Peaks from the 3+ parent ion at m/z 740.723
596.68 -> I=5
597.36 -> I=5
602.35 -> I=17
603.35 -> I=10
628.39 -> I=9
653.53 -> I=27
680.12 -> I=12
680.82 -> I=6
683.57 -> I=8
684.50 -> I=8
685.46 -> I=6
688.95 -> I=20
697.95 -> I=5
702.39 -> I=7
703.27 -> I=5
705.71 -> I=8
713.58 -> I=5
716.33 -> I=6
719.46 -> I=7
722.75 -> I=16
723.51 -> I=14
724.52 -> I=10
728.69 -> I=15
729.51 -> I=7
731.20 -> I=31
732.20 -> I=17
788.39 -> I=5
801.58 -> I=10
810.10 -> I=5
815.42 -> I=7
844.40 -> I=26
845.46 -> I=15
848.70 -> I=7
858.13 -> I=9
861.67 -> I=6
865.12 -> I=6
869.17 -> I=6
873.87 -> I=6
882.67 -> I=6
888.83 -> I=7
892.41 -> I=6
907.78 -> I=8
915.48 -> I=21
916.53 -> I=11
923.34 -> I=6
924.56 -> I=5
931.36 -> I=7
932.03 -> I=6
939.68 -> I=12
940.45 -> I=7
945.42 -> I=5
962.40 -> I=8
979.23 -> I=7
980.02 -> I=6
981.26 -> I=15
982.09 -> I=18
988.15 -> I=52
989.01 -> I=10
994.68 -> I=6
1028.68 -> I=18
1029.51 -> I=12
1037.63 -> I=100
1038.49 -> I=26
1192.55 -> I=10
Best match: WNTSNVLFTEIAIEDQLVK [very strong, 99%]
Calculated monoisotopic mass: 2219.1474 Da | Intensity explained: 51% | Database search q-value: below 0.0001 | Precursor neutral mass: 2219.147 Da
Fragment matches: 602.35: y5, 653.53: b11 2+, 688.95: b12 2+, 702.39: b6, 731.20: y6, 732.20: y6 isotope, 815.42: b7, 844.40: y7, 845.46: y7 isotope, 915.48: y8, 916.53: y8 isotope, 945.42: b8-NH3, 962.40: b8, 988.15: b17 2+, 1028.68: y9, 1029.51: y9 isotope, 1037.63: b18 2+, 1192.55: b10

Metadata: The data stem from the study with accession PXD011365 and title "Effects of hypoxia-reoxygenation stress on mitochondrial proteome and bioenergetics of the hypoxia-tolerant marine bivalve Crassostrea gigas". The specimen is from Magallana gigas. Recorded for this sample: material: gill mitochondria; extract: phosphoprotein-enriched mitochondrial proteins. Proteins were subjected to digestion with trypsin. MS2 resolution: low (0.5 m/z tolerance).